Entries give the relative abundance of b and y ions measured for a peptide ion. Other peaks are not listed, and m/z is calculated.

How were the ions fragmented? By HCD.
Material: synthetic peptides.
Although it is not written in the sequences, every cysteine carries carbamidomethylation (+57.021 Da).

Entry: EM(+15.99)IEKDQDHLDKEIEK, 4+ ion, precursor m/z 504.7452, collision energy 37
147.113, 100% [y1]
276.155, 56% [y2]
277.085, 18% [b2]
323.692, 12% [y5²⁺]
337.854, 6% [y8³⁺]
381.206, 9% [y6²⁺]
389.239, 53% [y3]
390.169, 4% [b3]
437.748, 15% [y7²⁺]
457.225, 2% [y11³⁺]
499.923, 15% [y12³⁺]
506.277, 41% [y8²⁺]
518.282, 46% [y4]
542.937, 8% [y13³⁺]
563.791, 14% [y9²⁺]
580.632, 19% [y14³⁺]
627.820, 14% [y10²⁺]
646.377, 32% [y5]
685.333, 55% [y11²⁺]
749.381, 43% [y12²⁺]
761.404, 45% [y6]
813.902, 31% [y13²⁺]
874.488, 24% [y7]
935.430, 2% [b15²⁺]
1005.419, 2% [b8]
1011.547, 10% [y8]
1126.574, 4% [y9]
1369.659, 4% [y11]

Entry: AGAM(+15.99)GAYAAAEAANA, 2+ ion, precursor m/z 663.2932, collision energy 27
200.103, 15% [b3]
275.135, 37% [y3]
347.138, 51% [b4]
404.160, 19% [b5]
475.197, 68% [b6]
638.260, 61% [b7]
709.297, 72% [b8]
780.334, 74% [b9]
980.414, 100% [b11]
1051.451, 45% [b12]

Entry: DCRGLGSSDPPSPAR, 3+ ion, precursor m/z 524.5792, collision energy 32
172.108, 1% [y3²⁺]
175.119, 5% [y1]
246.156, 1% [y2]
264.150, 16% [y5²⁺]
276.065, 1% [b2]
312.677, 100% [y6²⁺]
330.150, 1% [b6²⁺]
343.209, 8% [y3]
370.190, 1% [y7²⁺]
373.666, 3% [b7²⁺]
417.182, 1% [b8²⁺]
430.241, 10% [y4]
432.166, 3% [b3]
474.696, 4% [b9²⁺]
489.187, 2% [b4]
523.222, 2% [b10²⁺]
527.294, 94% [y5]
571.748, 1% [b11²⁺]
602.271, 13% [b5]
624.346, 68% [y6]
648.836, 1% [y13²⁺]
659.293, 11% [b6]
739.373, 1% [y7]
746.325, 7% [b7]
833.357, 17% [b8]
948.384, 55% [b9]
970.459, 1% [y10]

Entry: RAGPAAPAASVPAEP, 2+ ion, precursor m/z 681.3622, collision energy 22
116.071, 12% [y1]
228.146, 1% [b2]
245.113, 4% [y2]
285.167, 1% [b3]
316.150, 1% [y3]
346.696, 1% [b8²⁺]
382.214, 1% [b9²⁺]
382.220, 1% [b4]
413.203, 76% [y4]
425.730, 3% [b10²⁺]
453.257, 1% [b5]
475.264, 8% [b11²⁺]
512.271, 2% [y5]
523.791, 4% [b12²⁺]
524.294, 8% [b6]
559.309, 5% [b13²⁺]
599.304, 1% [y6]
623.831, 48% [b14²⁺]
670.341, 1% [y7]
692.384, 1% [b8]
763.421, 3% [b9]
838.430, 2% [y9]
850.453, 4% [b10]
909.468, 1% [y10]
949.521, 100% [b11]
1117.611, 5% [b13]
1246.654, 10% [b14]

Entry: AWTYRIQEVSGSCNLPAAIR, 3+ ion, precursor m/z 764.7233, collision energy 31
175.119, 15% [y1]
258.124, 19% [b2]
264.169, 12% [y5²⁺]
288.203, 5% [y2]
359.171, 2% [b3]
359.240, 4% [y3]
430.277, 7% [y4]
457.747, 3% [y8²⁺]
460.243, 1% [b7²⁺]
524.764, 6% [b8²⁺]
527.330, 100% [y5]
573.290, 2% [y11²⁺]
574.298, 2% [b9²⁺]
617.814, 2% [b10²⁺]
640.414, 13% [y6]
678.336, 6% [b5]
754.457, 22% [y7]
791.420, 12% [b6]
883.420, 4% [b15²⁺]
885.968, 3% [y16²⁺]
914.488, 15% [y8]
919.478, 9% [b7]
967.499, 6% [y17²⁺]
1001.520, 8% [y9]
1018.023, 27% [y18²⁺]
1048.521, 22% [b8]
1058.541, 13% [y10]
1059.526, 6% [b19²⁺]
1145.573, 21% [y11]
1147.589, 14% [b9]
1234.621, 7% [b10]
1244.642, 2% [y12]
1291.643, 5% [b11]
1373.684, 2% [y13]
1378.675, 4% [b12]

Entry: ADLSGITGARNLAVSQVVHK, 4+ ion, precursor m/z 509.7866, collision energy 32
147.113, 12% [y1]
187.071, 24% [b2]
266.161, 12% [y7³⁺]
284.172, 28% [y2]
300.155, 9% [b3]
349.203, 8% [y6²⁺]
383.240, 12% [y3]
387.187, 4% [b4]
398.737, 5% [y7²⁺]
482.309, 7% [y4]
493.951, 5% [y14³⁺]
528.775, 1% [b11²⁺]
531.646, 4% [y15³⁺]
550.653, 4% [y16³⁺]
579.664, 8% [y17³⁺]
610.367, 5% [y5]
617.358, 2% [y18³⁺]
625.870, 4% [y11²⁺]
661.389, 4% [y12²⁺]
670.370, 1% [b14²⁺]
689.899, 45% [y13²⁺]
697.399, 37% [y6]
740.423, 100% [y14²⁺]
796.468, 25% [y7]
796.965, 7% [y15²⁺]
825.476, 25% [y16²⁺]
867.505, 9% [y8]
868.992, 33% [y17²⁺]
942.500, 5% [b10]
945.513, 4% [b19²⁺]

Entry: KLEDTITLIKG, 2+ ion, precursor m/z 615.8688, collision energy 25
204.134, 100% [y2]
242.186, 27% [b2]
317.218, 18% [y3]
371.229, 7% [b3]
401.221, 4% [b7²⁺]
430.302, 6% [y4]
457.763, 3% [b8²⁺]
486.256, 15% [b4]
514.305, 2% [b9²⁺]
531.350, 9% [y5]
578.353, 5% [b10²⁺]
587.304, 3% [b5]
644.434, 3% [y6]
700.388, 11% [b6]
745.482, 13% [y7]
801.435, 14% [b7]
860.509, 11% [y8]
914.519, 53% [b8]
989.551, 36% [y9]
1027.603, 94% [b9]
1102.635, 27% [y10]

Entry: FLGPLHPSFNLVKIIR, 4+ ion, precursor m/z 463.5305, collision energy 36
175.119, 34% [y1]
261.160, 10% [b2]
265.195, 3% [y4²⁺]
288.203, 12% [y2]
371.271, 2% [y6²⁺]
401.287, 40% [y3]
428.292, 3% [y7²⁺]
441.935, 10% [y11³⁺]
501.827, 9% [y8²⁺]
529.382, 100% [y4]
530.987, 2% [y14³⁺]
545.343, 15% [y9²⁺]
593.869, 54% [y10²⁺]
628.450, 48% [y5]
662.398, 2% [y11²⁺]
741.535, 20% [y6]
855.577, 21% [y7]
1002.646, 16% [y8]
1089.678, 20% [y9]
1186.731, 23% [y10]

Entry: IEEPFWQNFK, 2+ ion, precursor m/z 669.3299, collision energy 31
147.113, 6% [y1]
243.134, 85% [b2]
294.181, 7% [y2]
372.177, 13% [b3]
408.224, 17% [y3]
435.219, 2% [y6²⁺]
483.745, 32% [y7²⁺]
536.283, 14% [y4]
722.362, 30% [y5]
869.430, 20% [y6]
966.483, 100% [y7]
1095.526, 30% [y8]
1224.568, 12% [y9]